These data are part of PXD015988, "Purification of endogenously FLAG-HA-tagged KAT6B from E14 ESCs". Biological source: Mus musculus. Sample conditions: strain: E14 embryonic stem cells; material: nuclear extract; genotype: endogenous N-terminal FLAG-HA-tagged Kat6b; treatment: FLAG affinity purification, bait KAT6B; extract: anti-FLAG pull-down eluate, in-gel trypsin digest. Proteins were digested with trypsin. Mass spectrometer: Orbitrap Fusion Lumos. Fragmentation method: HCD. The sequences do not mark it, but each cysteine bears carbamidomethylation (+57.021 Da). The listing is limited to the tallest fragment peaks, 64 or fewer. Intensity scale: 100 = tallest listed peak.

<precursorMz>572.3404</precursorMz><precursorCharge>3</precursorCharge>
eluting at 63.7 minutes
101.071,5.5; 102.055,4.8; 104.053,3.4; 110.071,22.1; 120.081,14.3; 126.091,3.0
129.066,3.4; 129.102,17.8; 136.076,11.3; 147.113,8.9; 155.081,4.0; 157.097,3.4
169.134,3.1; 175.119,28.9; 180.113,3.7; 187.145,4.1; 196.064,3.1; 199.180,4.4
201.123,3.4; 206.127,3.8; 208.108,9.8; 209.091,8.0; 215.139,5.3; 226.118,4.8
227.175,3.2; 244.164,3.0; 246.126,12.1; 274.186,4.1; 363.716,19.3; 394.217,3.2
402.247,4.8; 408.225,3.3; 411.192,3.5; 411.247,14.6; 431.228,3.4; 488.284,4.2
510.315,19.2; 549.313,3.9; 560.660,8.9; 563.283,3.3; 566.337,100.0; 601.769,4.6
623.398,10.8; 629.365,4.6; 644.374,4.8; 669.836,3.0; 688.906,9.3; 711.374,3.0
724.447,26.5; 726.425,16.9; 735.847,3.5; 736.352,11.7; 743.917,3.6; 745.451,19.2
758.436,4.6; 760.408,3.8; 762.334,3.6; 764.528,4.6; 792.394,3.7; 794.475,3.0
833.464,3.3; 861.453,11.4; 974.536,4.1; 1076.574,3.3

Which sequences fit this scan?
QPLARPNTLTLVHVR
Posterior probability: 99%

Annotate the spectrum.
{"a1": 101.071, "immonium H": 110.071, "y1": 175.119, "TL-CO internal": 187.145, "y3 2+": 206.127, "b2-H2O": 208.108, "b2-NH3": 209.091, "TL internal": 215.139, "b2": 226.118, "y2": 274.186, "y3-NH3": 394.217, "y3": 411.247, "b8-NH3 2+": 431.228, "y4": 510.315, "b5-NH3": 549.313, "b5": 566.337, "y5": 623.398, "b12-NH3 2+": 644.374, "y12 2+": 688.906, "y6": 724.447, "y13 2+": 745.451, "b7-NH3": 760.408, "b8-NH3": 861.453, "b9-NH3": 974.536}

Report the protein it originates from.
Nuclear pore complex protein Nup155 (Nup155, Q99P88), residues 377 to 391.